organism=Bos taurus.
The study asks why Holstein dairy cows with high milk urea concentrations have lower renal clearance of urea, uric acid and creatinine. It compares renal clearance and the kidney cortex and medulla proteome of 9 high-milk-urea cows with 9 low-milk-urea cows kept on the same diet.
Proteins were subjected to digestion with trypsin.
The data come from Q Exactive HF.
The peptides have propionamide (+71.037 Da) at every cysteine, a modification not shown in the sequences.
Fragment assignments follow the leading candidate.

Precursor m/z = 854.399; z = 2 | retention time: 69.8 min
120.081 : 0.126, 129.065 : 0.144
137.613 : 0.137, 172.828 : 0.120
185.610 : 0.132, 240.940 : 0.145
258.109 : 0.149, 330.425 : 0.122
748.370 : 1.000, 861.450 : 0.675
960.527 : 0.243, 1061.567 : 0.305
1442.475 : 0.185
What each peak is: 748.37 -> y6, 861.45 -> y7, 960.53 -> y8, 1061.57 -> y9, 129.07 -> b2, 258.11 -> b3
Peptide call: GAEEMETVIPVDVM[+31.9898]R
Probability: 0.35